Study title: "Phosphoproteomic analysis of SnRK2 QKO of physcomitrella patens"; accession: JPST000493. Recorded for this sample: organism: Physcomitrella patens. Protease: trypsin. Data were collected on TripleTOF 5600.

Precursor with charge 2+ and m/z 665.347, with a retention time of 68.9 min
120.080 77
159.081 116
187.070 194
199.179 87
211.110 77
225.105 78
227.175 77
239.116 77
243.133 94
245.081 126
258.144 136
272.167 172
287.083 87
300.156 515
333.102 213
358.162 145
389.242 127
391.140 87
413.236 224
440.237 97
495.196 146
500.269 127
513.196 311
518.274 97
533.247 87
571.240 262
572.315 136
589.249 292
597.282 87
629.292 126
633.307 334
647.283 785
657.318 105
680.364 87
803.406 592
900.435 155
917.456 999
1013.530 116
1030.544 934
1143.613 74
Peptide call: DAILNGIDEIEK
P(correct): 99%
PTMs: none; Calculated monoisotopic mass: 1328.6824 Da; Intensity explained: 61%; Bonds covered: 7 of 11
Explained peaks: b2 = 187.070; int IL-CO = 199.179; int IL = 227.175; int EI = 243.133; y2-H2O = 258.144; b3 = 300.156; int IDE = 358.162; y3 = 389.242; b4 = 413.236; y4-H2O = 500.269; y4 = 518.274; y10²⁺ = 572.315; y5 = 633.307; b7-NH3 = 680.364; y7 = 803.406; y8-NH3 = 900.435; y8 = 917.456; y9-NH3 = 1013.530; y9 = 1030.544; y10 = 1143.613